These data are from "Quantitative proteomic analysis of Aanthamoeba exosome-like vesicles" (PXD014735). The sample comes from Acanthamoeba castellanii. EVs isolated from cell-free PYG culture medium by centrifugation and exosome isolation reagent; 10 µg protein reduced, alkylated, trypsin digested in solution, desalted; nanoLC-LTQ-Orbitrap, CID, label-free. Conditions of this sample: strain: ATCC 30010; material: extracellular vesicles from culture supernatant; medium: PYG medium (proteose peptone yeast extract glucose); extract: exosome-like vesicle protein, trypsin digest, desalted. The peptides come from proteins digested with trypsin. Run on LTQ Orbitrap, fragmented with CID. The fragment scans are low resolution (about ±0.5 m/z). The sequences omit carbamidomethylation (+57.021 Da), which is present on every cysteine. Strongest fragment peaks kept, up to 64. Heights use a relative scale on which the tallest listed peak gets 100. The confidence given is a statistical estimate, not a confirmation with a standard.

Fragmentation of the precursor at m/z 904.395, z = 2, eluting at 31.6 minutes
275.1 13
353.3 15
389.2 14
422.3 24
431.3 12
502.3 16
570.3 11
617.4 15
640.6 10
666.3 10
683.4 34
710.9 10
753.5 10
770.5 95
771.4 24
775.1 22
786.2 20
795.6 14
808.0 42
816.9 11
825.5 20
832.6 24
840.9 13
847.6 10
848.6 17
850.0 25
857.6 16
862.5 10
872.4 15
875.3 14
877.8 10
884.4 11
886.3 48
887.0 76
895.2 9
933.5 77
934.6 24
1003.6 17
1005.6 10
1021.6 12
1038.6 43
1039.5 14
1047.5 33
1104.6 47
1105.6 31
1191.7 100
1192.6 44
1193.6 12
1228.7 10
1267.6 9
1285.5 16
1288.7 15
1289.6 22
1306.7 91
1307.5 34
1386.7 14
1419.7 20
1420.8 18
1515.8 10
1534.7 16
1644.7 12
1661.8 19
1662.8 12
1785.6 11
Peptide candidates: {"ASTEIDSGNYSCTFQK": "confident"}
Theoretical neutral mass: 1806.7730 Da | Share of listed intensity explained: 65% | Bond coverage: 13 of 15 | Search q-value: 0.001 | From protein: Inosineuridine preferring nucleoside hydrolase family protein (ACA1_101060, L8GG65) | Position in protein: 104-119 | Taxon: Acanthamoeba castellanii | Neutral mass: 1806.775 Da | Specificity: one end was not made by the enzyme
Peak labels:
- y3, 422.3
- y5, 683.4
- y6, 770.5
- y7, 933.5
- y8, 1047.5
- y9, 1104.6
- y10, 1191.7
- y11, 1306.7
- y12, 1419.7
- y13 2+, 775.1
- y14 2+, 825.5
- b4, 389.2
- b5, 502.3
- b6, 617.4
- b10, 1038.6
- b12, 1285.5
- b13, 1386.7
- b15, 1661.8
- y6-NH3, 753.5
- y11-H2O, 1288.7
- y11-NH3, 1289.6
- b10-NH3, 1021.6
- b12-H2O, 1267.6
- b14-H2O, 1515.8
- b15-NH3, 1644.7
- y6 iso1, 771.4
- y7 iso1, 934.6
- b10 iso1, 1039.5
- y9 iso1, 1105.6
- y10 iso1, 1192.6
- y11 iso1, 1307.5
- y12 iso1, 1420.8
- b15 iso1, 1662.8